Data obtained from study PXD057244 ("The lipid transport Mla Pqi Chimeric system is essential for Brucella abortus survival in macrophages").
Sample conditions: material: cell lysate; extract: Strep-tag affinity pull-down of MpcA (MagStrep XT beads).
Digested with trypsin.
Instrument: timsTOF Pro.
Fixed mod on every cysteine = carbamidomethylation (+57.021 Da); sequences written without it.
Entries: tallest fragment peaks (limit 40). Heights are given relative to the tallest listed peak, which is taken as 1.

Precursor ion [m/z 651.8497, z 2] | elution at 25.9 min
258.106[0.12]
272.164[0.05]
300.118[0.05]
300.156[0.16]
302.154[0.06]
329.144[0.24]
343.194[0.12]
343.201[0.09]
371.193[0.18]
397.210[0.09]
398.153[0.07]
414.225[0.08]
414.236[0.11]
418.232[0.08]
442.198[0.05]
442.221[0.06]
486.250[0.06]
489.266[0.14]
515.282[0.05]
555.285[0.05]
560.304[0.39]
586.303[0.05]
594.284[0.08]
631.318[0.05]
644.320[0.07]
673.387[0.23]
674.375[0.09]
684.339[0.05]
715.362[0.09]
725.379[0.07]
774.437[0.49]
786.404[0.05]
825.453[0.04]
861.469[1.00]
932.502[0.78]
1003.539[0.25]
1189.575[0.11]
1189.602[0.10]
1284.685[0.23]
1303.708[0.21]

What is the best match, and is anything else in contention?
IGEAASTLAAEAAK, very high, 99%

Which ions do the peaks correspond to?
m/z 861.469: y9
m/z 932.502: y10
m/z 774.437: y8
m/z 560.304: y6
m/z 1003.539: y11
m/z 329.144: int(GEAA)
m/z 673.387: y7
m/z 371.193: b4
m/z 300.156: b3
m/z 489.266: y5
m/z 1189.602: y13
m/z 418.232: y4
m/z 725.379: b8-H2O
m/z 272.164: a3
m/z 586.303: y13-H2O 2+

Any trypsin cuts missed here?
There are none.

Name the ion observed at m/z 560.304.
Ion: y6. m/z: 560.304. Corresponds to the last 6 residues (AAEAAK), charge 1+.

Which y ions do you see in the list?
y4, y5, y6, y7, y8, y9, y10, y11 and y13.

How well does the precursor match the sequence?
Against the calculated m/z of 651.8486, the error is +1.7 ppm.